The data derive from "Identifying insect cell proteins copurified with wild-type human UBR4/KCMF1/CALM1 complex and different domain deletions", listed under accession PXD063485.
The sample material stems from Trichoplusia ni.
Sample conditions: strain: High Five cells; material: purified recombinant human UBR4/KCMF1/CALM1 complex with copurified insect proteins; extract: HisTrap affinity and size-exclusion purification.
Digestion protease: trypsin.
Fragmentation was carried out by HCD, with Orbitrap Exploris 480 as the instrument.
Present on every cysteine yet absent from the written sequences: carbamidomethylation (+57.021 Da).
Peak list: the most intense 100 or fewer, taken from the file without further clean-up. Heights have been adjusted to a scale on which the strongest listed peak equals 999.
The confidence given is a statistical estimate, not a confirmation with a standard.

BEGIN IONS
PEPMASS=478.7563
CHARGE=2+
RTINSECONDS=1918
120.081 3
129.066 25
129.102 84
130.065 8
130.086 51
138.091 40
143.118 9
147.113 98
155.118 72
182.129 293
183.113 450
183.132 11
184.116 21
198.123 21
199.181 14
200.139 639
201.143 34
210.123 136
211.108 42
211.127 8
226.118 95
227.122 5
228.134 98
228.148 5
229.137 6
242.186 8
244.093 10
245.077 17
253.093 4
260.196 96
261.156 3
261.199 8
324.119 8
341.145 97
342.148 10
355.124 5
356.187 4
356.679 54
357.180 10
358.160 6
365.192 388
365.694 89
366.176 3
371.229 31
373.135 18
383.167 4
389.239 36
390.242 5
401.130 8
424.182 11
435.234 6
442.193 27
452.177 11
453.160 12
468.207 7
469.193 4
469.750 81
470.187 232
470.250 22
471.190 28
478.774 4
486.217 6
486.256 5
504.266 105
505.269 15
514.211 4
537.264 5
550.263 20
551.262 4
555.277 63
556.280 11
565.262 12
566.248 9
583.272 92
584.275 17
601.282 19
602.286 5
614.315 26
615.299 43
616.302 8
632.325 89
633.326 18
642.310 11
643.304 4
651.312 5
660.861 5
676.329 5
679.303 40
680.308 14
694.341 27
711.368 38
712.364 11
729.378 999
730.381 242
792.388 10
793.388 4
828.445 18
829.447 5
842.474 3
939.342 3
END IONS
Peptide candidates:
1. QVPQDELK (confidence 99%)
Modifications: none
Elemental formula: C41H69N11O15
Calculated mass: 955.4975 Da
Share of listed intensity explained: 78%
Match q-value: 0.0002
Residues whose order the peaks leave open: none
What each peak is:
| m/z | ion |
|---|---|
| 147.113 | y1 |
| 260.196 | y2 |
| 389.239 | y3 |
| 504.266 | y4 |
| 632.325 | y5 |
| 729.378 | y6 |
| 365.192 | y6²⁺ |
| 828.445 | y7 |
| 228.134 | b2 |
| 129.102 | y1-H2O |
| 130.086 | y1-NH3 |
| 242.186 | y2-H2O |
| 371.229 | y3-H2O |
| 486.256 | y4-H2O |
| 614.315 | y5-H2O |
| 615.299 | y5-NH3 |
| 711.368 | y6-H2O |
| 356.187 | y6-H2O²⁺ |
| 356.679 | y6-NH3²⁺ |
| 210.123 | b2-H2O |
| 211.108 | b2-NH3 |
| 435.234 | b4-H2O |
| 550.263 | b5-H2O |
| 679.303 | b6-H2O |
| 792.388 | b7-H2O |
| 200.139 | a2 |
| 469.750 | precursor-H2O²⁺ |
| 198.123 | int PQ-CO |
| 226.118 | int PQ |
| 244.093 | int QD |
| 245.077 | int DE |
| 341.145 | int PQD |
| 355.124 | int QDE-H2O |
| 358.160 | int DEL |
| 373.135 | int QDE |
| 470.187 | int PQDE |
| 486.217 | int QDEL |
| 583.272 | int PQDEL |
| 201.143 | a2 isotope |
| 211.127 | b2-H2O isotope |
| 227.122 | int PQ isotope |
| 229.137 | b2 isotope |
| 261.199 | y2 isotope |
| 342.148 | int PQD isotope |
| 357.180 | y6-NH3²⁺ isotope |
| 365.694 | y6²⁺ isotope |
| 390.242 | y3 isotope |
| 470.250 | precursor-H2O²⁺ isotope |
| 471.190 | int PQDE isotope |
| 505.269 | y4 isotope |
| 551.262 | b5-H2O isotope |
| 584.275 | int PQDEL isotope |
| 616.302 | y5-NH3 isotope |
| 633.326 | y5 isotope |
| 680.308 | b6-H2O isotope |
| 712.364 | y6-H2O isotope |
| 730.381 | y6 isotope |
| 793.388 | b7-H2O isotope |
| 829.447 | y7 isotope |